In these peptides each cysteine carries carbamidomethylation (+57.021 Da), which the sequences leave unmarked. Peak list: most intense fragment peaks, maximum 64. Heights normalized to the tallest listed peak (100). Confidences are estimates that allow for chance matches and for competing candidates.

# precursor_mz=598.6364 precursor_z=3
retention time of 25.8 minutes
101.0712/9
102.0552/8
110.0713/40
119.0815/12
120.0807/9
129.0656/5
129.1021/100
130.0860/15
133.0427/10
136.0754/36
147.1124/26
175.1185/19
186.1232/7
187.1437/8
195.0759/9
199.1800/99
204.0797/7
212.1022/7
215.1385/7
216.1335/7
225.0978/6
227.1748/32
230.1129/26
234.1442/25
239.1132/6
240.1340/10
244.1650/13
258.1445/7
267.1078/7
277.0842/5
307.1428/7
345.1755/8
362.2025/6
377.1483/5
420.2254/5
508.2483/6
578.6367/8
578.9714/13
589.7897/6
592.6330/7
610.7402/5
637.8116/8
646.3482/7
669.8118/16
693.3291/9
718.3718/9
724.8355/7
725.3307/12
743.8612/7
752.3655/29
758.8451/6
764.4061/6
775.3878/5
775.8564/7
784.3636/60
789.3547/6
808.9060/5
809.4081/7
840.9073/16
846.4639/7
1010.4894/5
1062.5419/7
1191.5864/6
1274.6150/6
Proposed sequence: LLTQM[+15.9949]ESEKENLQSK 99%
Mods: oxidation on M5
Molecular formula: C74H128N20O29S
Mass error: -0.2 ppm
Share of listed intensity explained: 68%
Bond coverage: 10 of 14
Order taken from the database: T3-Q4, S7-E8, E10-L12
What each peak is: 147.1124 y1, 234.1442 y2, 362.2025 y3, 718.3718 y6, 846.4639 y7, 1062.5419 y9, 1191.5864 y10, 669.8118 y11^2+, 784.3636 y13^2+, 840.9073 y14^2+, 227.1748 b2, 129.1021 y1-H2O, 130.0860 y1-NH3, 216.1335 y2-H2O, 345.1755 y3-NH3, 1274.6150 y11-CH4SO, 637.8116 y11-CH4SO^2+, 724.8355 y12-H2O^2+, 725.3307 y12-NH3^2+, 752.3655 y13-CH4SO^2+, 775.8564 y13-NH3^2+, 808.9060 y14-CH4SO^2+, 199.1800 a2, 592.6330 parent-H2O^3+, 187.1437 LT-CO internal, 212.1022 TQ-H2O internal, 215.1385 LT internal, 230.1129 TQ internal, 240.1340 EK-H2O internal, 258.1445 EK internal, 277.0842 M[+15.9949]E internal, 377.1483 TQM[+15.9949] internal, 101.0712 imm(Q), 102.0552 imm(E), 809.4081 y14-CH4SO^2+ 13C

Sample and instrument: Organism(s): Homo sapiens. Enzyme used for proteolysis: trypsin. Frag. method: HCD.